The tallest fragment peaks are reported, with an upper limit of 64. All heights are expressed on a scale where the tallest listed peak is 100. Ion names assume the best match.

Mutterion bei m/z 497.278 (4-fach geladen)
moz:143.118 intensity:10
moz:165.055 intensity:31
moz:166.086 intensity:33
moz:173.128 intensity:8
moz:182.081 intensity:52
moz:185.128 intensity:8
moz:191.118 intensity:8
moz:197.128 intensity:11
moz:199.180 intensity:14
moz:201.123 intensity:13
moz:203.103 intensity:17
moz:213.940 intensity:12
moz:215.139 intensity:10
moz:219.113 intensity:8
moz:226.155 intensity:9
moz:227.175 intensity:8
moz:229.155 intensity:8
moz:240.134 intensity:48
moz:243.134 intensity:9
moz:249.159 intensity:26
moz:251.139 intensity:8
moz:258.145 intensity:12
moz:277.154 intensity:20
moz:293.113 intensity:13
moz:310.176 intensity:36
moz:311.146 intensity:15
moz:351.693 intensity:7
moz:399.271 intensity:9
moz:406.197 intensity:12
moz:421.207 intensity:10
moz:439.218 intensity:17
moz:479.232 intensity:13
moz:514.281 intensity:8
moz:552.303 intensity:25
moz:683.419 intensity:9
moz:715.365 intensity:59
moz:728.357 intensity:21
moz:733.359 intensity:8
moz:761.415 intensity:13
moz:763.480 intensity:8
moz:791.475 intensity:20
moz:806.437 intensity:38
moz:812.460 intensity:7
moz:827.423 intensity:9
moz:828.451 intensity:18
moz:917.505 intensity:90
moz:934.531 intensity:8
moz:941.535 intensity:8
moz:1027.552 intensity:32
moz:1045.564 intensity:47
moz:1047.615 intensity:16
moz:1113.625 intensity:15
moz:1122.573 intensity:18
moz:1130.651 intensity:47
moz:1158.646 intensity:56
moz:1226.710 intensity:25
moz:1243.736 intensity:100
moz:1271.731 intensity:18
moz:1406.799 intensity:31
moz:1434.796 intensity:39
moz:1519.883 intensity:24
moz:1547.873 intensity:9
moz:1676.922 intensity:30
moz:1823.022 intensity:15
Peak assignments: y1 +Y 182.081 | y2 +K 310.176 | y3 +E 439.218 | y4 +L 552.303 | y5 +Y 715.365 | y6 +L 828.451 | y7 +L 941.535 | b6++ 351.693 | b8 +SK 917.505 | b9 +Q 1045.564 | b10 +L 1158.646 | b11 +L 1271.731 | b12 +Y 1434.796 | b13 +L 1547.873 | b14 +E 1676.922 | y3-H2O 421.207 | b9-H2O 1027.552 | b9-H2O++ 514.281 | a10 1130.651 | a11 1243.736 | a12 1406.799 | a13 1519.883 | internal-AF-CO 191.118 | internal-LL-CO 199.180 | internal-LE-CO 215.139 | internal-AF 219.113 | internal-LL 227.175 | internal-EK-H2O 240.134 | internal-LE 243.134 | internal-LY-CO 249.159 | internal-EK 258.145 | internal-LY 277.154 | internal-YLE 406.197
Ranking:
1. RRGAFNSKQLLYLEKY (prob. 99%)
PTMs: none | Chemical formula: C91H144N26O24 | Intensity explained: 68% | Bond coverage: 9 of 15 | Stretches of unproven order: R1-N6, S7-K8

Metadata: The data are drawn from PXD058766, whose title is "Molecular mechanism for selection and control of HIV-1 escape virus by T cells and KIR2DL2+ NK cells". Species in the dataset: Homo sapiens and Human immunodeficiency virus 1. Sample conditions: strain: CD4.221-C*12:02; material: B lymphoblastoid cells; treatment: HIV-1 NL4-3 PolV472A infection; genotype: virus Pol V472A mutant; time: 3 days post infection; extract: HLA class I peptides (W6/32 immunoprecipitation); fraction: odd fraction pool. The spectra come from peptides that were not subjected to protease digestion. Note that the instrument was Q Exactive HF.